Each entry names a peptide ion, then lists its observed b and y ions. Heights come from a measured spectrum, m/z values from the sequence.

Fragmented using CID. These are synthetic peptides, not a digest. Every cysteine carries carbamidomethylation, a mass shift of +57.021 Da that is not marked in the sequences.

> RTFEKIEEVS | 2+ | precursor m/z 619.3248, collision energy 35
205.118 / 10 y2
258.156 / 20 b2
331.685 / 50 b5++
388.227 / 20 b6++
405.224 / 60 b3
452.748 / 80 b7++
463.203 / 10 y4
517.269 / 200 b8++
534.267 / 260 b4
566.803 / 1000 b9++
576.288 / 70 y5
662.362 / 120 b5
704.383 / 20 y6
775.446 / 150 b6
904.489 / 110 b7
1033.531 / 40 b8

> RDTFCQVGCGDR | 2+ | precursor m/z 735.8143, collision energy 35
272.135 / 210 b2
290.146 / 20 y2
347.167 / 40 y3
373.183 / 50 b3
476.192 / 30 y8++
507.198 / 50 y4
520.251 / 90 b4
564.219 / 220 y5
600.250 / 20 y10++
663.288 / 190 y6
680.282 / 160 b5
791.346 / 150 y7
808.341 / 230 b6
907.409 / 430 b7
951.377 / 120 y8
964.431 / 170 b8
1098.446 / 130 y9
1124.461 / 120 b9
1181.483 / 90 b10
1199.493 / 550 y10
1296.510 / 1000 b11
1314.520 / 280 y11

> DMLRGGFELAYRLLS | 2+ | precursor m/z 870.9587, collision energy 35
488.319 / 20 y4
516.260 / 30 b4
630.303 / 10 b6
651.382 / 30 y5
691.383 / 50 y12++
705.353 / 130 b12++
722.420 / 30 y6
747.925 / 80 y13++
761.895 / 90 b13++
777.371 / 20 b7
813.445 / 1000 y14++
818.437 / 120 b14++
835.504 / 100 y7
906.414 / 110 b8
964.546 / 20 y8
1019.498 / 50 b9
1090.535 / 90 b10
1111.615 / 20 y9
1168.636 / 30 y10
1225.658 / 170 y11
1253.598 / 30 b11

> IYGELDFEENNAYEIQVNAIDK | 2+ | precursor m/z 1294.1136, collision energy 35
446.261 / 120 y4
463.219 / 60 b4
560.304 / 530 y5
576.303 / 50 b5
632.333 / 20 y11++
659.372 / 380 y6
689.354 / 30 y12++
691.330 / 150 b6
746.376 / 20 y13++
787.431 / 1000 y7
838.398 / 130 b7
875.418 / 30 y15++
900.515 / 700 y8
948.952 / 30 y16++
967.441 / 230 b8
1029.557 / 890 y9
1063.008 / 90 y18++
1096.483 / 260 b9
1127.529 / 40 y19++
1156.040 / 160 y20++
1192.621 / 980 y10
1210.526 / 210 b10
1237.572 / 140 y21++
1263.658 / 640 y11
1324.569 / 110 b11
1377.701 / 440 y12
1395.606 / 310 b12
1491.744 / 480 y13
1558.670 / 340 b13
1620.786 / 550 y14
1687.712 / 230 b14
1749.829 / 420 y15
1800.796 / 390 b15
1896.897 / 270 y16
1928.855 / 140 b16

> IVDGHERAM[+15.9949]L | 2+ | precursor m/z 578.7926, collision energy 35
213.160 / 100 b2
279.137 / 50 y2
328.187 / 67 b3
350.174 / 33 y3
386.692 / 117 y6++
415.203 / 183 y7++
439.728 / 67 b8++
472.716 / 967 y8++
506.276 / 167 y4
513.245 / 600 b9++
522.267 / 1000 b5
635.318 / 300 y5
651.310 / 133 b6
772.377 / 150 y6
807.411 / 83 b7
829.398 / 183 y7
878.448 / 83 b8
944.425 / 517 y8
1043.494 / 17 y9

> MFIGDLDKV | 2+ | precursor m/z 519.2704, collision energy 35
246.181 / 30 y2
279.116 / 540 b2
361.208 / 40 y3
380.216 / 40 y7++
392.200 / 180 b3
449.222 / 20 b4
453.750 / 30 y8++
460.731 / 80 b8++
474.292 / 60 y4
564.249 / 60 b5
589.319 / 50 y5
646.341 / 560 y6
677.333 / 40 b6
759.425 / 1000 y7
792.360 / 110 b7
906.493 / 150 y8
920.455 / 140 b8